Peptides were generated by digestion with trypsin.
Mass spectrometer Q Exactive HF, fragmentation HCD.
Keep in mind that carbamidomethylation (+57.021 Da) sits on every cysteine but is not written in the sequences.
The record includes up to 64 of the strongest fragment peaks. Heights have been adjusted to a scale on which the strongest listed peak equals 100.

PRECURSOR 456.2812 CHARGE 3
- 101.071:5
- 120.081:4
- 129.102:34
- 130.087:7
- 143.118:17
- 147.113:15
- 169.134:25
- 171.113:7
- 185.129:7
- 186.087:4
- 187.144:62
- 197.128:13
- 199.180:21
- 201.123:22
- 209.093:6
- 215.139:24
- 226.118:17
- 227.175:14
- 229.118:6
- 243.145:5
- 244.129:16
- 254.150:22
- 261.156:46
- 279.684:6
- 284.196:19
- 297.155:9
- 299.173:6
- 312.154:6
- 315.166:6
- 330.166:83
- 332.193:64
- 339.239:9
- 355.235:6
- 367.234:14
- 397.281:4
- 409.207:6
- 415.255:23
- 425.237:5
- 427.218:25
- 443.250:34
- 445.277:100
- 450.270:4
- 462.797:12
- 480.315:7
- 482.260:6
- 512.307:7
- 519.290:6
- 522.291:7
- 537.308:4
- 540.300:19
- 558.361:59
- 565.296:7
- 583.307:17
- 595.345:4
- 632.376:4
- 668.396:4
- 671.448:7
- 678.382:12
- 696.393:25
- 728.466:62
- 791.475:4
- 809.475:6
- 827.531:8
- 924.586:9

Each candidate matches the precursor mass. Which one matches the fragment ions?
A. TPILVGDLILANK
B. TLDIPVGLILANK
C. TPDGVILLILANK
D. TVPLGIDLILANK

Candidate B, TLDIPVGLILANK. Matched b and y ions: 9 for A, 17 for B, 10 for C and 10 for D.

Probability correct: 99%
Peak assignments: 129.102 [y1-H2O], 130.087 [y1-NH3], 143.118 [internal GL-CO], 147.113 [y1], 171.113 [internal GL], 185.129 [internal LA], 186.087 [internal AN], 187.144 [a2], 197.128 [b2-H2O], 199.180 [internal LI-CO], 201.123 [internal LD-CO], 215.139 [b2], 227.175 [internal LI], 229.118 [internal LD], 243.145 [y2-H2O], 244.129 [y2-NH3], 254.150 [internal PVG], 261.156 [y2], 279.684 [y5 2+], 284.196 [internal GLI], 299.173 [internal LAN], 312.154 [b3-H2O], 315.166 [y3-NH3], 330.166 [b3], 332.193 [y3], 367.234 [internal IPVG], 397.281 [internal GLIL], 415.255 [a4], 425.237 [b4-H2O], 443.250 [b4], 445.277 [y4], 462.797 [y9 2+], 480.315 [internal PVGLI], 512.307 [a5], 522.291 [b5-H2O], 540.300 [b5], 558.361 [y5], 668.396 [a7], 671.448 [y6], 678.382 [b7-H2O], 696.393 [b7], 728.466 [y7], 809.475 [b8], 827.531 [y8], 924.586 [y9]